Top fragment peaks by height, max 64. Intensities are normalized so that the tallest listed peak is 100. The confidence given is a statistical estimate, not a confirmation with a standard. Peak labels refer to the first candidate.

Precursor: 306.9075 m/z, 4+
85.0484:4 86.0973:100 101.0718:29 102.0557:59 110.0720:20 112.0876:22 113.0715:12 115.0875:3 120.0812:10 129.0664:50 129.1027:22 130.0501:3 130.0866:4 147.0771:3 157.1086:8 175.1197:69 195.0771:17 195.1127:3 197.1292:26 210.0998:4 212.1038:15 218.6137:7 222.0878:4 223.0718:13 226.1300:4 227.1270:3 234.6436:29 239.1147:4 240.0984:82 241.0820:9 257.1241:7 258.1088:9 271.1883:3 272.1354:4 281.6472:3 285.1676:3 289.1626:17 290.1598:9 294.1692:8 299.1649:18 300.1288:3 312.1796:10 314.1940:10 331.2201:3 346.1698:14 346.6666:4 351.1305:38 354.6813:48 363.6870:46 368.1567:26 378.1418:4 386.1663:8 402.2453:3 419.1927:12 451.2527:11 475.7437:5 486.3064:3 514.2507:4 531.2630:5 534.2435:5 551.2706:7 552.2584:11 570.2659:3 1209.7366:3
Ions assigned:
175.1197	y1
331.2201	y2
234.6436	y3++
299.1649	y4++
363.6870	y5++
258.1088	b2
386.1663	b3
157.1086	y1-H2O
314.1940	y2-NH3
451.2527	y3-NH3
226.1300	y3-NH3++
290.1598	y4-H2O++
354.6813	y5-H2O++
475.7437	y7-NH3++
240.0984	b2-H2O
241.0820	b2-NH3
368.1567	b3-H2O
102.0557	a1
257.1241	internal-QQ
294.1692	internal-HR
86.0973	L/I immonium
101.0718	Q immonium
110.0720	H immonium
112.0876	R-NH3 immonium
Candidate: EQQIEEHRR
Match confidence: very strong, 99%
Modified residues: none; Elemental formula: C49H81N19O18; Calculated monoisotopic mass: 1223.6007 Da; Precursor mass error: +0.2 ppm; Explained intensity: 64%; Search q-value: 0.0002; Protein: Drebrin (Dbn1, Q9QXS6); Residues the ladder does not order: E1-Q2

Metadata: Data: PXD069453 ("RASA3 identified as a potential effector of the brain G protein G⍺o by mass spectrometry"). organism=Mus musculus. Sample conditions: material: whole brain lysate immunoprecipitate; treatment: control IgG IP; extract: gel plug in-gel tryptic digest. Enzymatic digestion was performed using trypsin. MS used: Q Exactive Plus.